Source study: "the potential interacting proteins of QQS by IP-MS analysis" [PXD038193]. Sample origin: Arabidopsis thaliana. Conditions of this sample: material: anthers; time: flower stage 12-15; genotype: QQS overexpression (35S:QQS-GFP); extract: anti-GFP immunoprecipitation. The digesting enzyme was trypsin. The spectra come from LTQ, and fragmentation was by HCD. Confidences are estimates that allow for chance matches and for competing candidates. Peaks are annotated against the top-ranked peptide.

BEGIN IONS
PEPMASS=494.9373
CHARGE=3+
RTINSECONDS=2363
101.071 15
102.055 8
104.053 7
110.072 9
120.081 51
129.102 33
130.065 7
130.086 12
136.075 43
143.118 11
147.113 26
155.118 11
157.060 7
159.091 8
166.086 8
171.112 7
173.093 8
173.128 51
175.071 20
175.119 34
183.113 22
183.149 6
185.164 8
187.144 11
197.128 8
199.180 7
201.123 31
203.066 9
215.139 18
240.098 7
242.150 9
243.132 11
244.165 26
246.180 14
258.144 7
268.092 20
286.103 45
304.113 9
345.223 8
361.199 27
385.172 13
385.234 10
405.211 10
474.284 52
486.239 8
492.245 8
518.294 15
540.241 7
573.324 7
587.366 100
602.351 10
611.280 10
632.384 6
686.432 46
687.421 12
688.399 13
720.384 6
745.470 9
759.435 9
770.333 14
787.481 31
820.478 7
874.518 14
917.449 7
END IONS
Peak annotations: y1 +R at 175.119 | y3 +TE at 405.211 | y4 +I at 518.294 | y6 +GI at 688.399 | y7 +A at 759.435 | b5 at 540.241 | b6 +A at 611.280 | Q immonium at 101.071 | E immonium at 102.055
Best hit: PGEQQALAGIITER (strong)
Backbone bonds with an ion: 7 of 13
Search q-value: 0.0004
Order taken from the database: P1-Q5, G9-I10, T12-E13